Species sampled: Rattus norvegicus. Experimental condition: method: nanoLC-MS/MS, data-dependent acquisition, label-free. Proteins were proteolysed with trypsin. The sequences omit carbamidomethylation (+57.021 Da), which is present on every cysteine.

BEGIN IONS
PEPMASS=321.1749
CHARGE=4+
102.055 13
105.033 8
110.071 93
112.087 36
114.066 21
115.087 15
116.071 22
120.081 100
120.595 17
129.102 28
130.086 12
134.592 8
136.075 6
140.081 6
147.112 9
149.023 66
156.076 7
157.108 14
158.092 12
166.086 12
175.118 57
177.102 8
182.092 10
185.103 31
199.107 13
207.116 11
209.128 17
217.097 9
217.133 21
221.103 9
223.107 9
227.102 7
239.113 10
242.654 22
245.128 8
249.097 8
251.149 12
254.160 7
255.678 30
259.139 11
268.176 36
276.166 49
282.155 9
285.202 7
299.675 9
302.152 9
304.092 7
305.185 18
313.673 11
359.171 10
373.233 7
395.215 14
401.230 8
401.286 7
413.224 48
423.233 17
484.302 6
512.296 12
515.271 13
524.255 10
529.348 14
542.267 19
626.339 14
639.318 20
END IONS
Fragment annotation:
y(1)+ +R	175.12
y(2)+ +T	276.17
y(3)+ +H	413.22
y(3)++	207.12
y(4)+ +E	542.27
y(5)+ +P	639.32
b(2)+ +KR	285.20
y(1)-H2O+	157.11
y(1)-NH3+	158.09
y(2)-NH3+	259.14
y(3)-H2O+	395.22
y(4)-H2O+	524.26
b(2)-NH3+	268.18
b(2)-NH3++	134.59
b(4)-NH3+	512.30
b(5)-NH3+	626.34
b(5)-NH3++	313.67
int. PE-CO	199.11
int. PF-CO	217.13
int. HT-H2O	221.10
int. PE	227.10
int. HT	239.11
int. PF	245.13
int. RP	254.16
int. PFN	359.17
int. RPF	401.23
int. RPFN	515.27
imm(E)	102.06
imm(H)	110.07
imm(R-NH3)	112.09
imm(F)	120.08
Candidate sequences:
#1 KRPFNPEHTR: almost certain
Modifications: none
Calculated monoisotopic mass: 1280.6738 Da
Share of listed intensity explained: 59%
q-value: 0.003
Cleavage: one end was not made by the enzyme
Residues whose order the peaks leave open: K1-R2, P3-N5